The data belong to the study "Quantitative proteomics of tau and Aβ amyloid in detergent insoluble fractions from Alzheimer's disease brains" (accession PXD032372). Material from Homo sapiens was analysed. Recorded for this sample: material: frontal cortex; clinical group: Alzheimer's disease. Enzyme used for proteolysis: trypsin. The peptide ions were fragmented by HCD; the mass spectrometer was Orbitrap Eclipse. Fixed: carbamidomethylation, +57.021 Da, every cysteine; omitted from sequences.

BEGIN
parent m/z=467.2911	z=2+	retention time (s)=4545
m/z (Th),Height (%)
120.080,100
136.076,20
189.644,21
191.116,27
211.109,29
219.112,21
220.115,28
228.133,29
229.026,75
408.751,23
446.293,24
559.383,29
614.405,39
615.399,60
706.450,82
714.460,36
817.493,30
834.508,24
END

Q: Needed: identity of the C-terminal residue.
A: K (lysine).

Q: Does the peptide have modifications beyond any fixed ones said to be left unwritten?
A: No, nothing to report.

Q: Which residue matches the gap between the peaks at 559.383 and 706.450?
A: The observed gap, 147.067, agrees with the residue mass of phenylalanine (F), 147.068.

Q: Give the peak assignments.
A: y_4+ 446.29 | y_5+ 559.38 | y_6+ 706.45 | y_7+ 834.51 | b_2+ 228.13 | y_7-NH3+ 817.49 | y_7-H2O++ 408.75 | b_2-NH3+ 211.11 | imm(F) 120.08

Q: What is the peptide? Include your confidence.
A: VQFLSLVK
Assignment confidence: very strong

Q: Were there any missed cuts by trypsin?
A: None.